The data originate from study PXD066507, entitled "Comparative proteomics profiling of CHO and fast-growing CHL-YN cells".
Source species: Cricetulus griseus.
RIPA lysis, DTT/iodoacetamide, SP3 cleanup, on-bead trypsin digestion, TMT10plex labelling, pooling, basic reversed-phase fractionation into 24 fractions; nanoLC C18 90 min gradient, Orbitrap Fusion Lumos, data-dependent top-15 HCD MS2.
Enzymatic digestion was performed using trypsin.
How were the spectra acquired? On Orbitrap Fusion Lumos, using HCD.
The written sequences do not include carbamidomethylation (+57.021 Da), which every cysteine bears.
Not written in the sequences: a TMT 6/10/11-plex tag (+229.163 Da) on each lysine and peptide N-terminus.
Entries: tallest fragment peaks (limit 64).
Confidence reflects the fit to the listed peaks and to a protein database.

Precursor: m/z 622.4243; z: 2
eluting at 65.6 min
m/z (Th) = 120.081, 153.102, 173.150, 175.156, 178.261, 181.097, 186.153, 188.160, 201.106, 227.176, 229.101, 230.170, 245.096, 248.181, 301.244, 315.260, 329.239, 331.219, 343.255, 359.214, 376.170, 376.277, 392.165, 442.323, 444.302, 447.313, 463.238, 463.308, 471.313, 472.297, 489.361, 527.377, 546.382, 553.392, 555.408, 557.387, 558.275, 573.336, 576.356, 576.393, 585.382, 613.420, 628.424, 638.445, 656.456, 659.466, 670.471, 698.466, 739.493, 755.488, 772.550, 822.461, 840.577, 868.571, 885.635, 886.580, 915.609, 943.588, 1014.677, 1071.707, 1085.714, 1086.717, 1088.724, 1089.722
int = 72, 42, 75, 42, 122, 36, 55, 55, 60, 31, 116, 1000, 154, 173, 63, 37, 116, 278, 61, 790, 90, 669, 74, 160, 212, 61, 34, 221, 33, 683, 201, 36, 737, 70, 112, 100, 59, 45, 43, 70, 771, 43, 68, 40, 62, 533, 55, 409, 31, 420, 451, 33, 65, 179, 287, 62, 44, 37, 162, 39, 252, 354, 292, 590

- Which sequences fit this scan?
  EILLGLK 99%

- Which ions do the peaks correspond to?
  - 227.18: int(IL)
- 230.17: intact tag
- 331.22: a1
- 359.21: b1
- 376.28: y1
- 444.30: a2
- 472.30: b2
- 489.36: y2
- 546.38: y3
- 557.39: a3
- 585.38: b3
- 613.42: parent-H2O^2
- 659.47: y4
- 670.47: a4
- 698.47: b4
- 755.49: b5
- 772.55: y5
- 840.58: a6
- 868.57: b6
- 885.64: y6

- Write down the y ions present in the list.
  y1, y2, y3, y4, y5 and y6.

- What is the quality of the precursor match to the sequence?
  Theoretical m/z = 622.4231, thus error = +1.9 ppm.

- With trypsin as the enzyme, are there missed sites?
  Count: 0.

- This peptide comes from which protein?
  glutamine--fructose-6-phosphate transaminase (isomerizing) (LOC113839031, A0A9J7K3R0), residues 471 to 477 (other genes whose proteins hold it: 1).